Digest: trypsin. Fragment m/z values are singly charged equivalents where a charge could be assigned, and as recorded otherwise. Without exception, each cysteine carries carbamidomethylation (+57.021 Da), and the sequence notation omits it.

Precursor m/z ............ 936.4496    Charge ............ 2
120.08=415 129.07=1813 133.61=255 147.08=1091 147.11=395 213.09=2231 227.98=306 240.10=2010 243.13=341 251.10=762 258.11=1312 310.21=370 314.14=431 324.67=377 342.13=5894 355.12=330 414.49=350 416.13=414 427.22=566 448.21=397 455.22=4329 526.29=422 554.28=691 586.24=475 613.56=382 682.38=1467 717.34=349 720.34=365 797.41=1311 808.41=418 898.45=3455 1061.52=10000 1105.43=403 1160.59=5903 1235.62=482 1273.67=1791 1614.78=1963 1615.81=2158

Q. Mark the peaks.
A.
| m/z | ion |
|---|---|
| 147.11 | y1+ +K |
| 682.38 | y6+ |
| 797.41 | y7+ +D |
| 898.45 | y8+ +T |
| 1061.52 | y9+ +Y |
| 1160.59 | y10+ +V |
| 1273.67 | y11+ +L |
| 258.11 | b2+ +EQ |
| 240.10 | b2-H2O+ |
| 213.09 | int PD |
| 243.13 | int EL |
| 342.13 | int PDE |
| 455.22 | int PDEL |
| 554.28 | int PDELV |
| 120.08 | F immonium |

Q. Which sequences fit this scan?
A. EQPDELVYTDSSTFLK
Confidence: confident, 99%

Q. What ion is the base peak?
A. m/z 1061.52, ion y9+, the last 9 residues (YTDSSTFLK), charge 1+.